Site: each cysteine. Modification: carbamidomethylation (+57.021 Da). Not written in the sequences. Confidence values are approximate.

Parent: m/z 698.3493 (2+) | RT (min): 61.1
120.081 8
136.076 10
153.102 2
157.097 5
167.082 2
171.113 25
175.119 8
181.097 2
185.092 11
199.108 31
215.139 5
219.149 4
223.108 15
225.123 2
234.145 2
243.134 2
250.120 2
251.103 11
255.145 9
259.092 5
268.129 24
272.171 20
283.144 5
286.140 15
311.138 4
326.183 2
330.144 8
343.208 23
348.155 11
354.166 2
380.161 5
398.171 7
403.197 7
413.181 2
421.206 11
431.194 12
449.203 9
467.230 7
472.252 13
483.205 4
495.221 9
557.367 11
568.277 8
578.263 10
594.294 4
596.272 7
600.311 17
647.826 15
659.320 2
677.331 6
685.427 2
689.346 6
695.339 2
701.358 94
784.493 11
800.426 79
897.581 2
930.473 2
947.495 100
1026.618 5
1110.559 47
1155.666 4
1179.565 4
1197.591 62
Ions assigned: 120.081 is immonium F, 136.076 is immonium Y, 157.097 is internal PS-CO, 167.082 is internal PS-H2O, 171.113 is a2, 175.119 is y1, 181.097 is b2-H2O, 185.092 is internal PS, 199.108 is b2, 223.108 is internal SY-CO, 251.103 is internal SY, 255.145 is y2-NH3, 268.129 is b3-H2O, 272.171 is y2, 283.144 is internal YF-CO, 286.140 is b3, 311.138 is internal YF, 326.183 is y3-NH3, 330.144 is internal PSY-H2O, 343.208 is y3, 348.155 is internal PSY, 380.161 is internal SYF-H2O, 398.171 is internal SYF, 421.206 is a4, 431.194 is b4-H2O, 449.203 is b4, 472.252 is y4, 495.221 is internal PSYF, 568.277 is a5, 578.263 is b5-H2O, 594.294 is internal PSYFV, 596.272 is b5, 600.311 is y5, 647.826 is y11²⁺, 677.331 is b6-H2O, 689.346 is prec-H2O²⁺, 695.339 is b6, 701.358 is y6, 800.426 is y7, 930.473 is y8-NH3, 947.495 is y8, 1110.559 is y9, 1197.591 is y10
Candidate: TPSYFVTQEAPR - confident, 99%
Calculated monoisotopic mass: 1394.6830 Da
Precursor error: +0.7 ppm
Backbone bonds with an ion: 11 of 11
From protein: Heparan sulfate glucosamine 3-O-sulfotransferase 2 (HS3ST2, Q9Y278)
Order taken from the database: none

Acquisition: The sample under study is from Homo sapiens. The peptides result from digestion with trypsin. Fragmentation was carried out by HCD.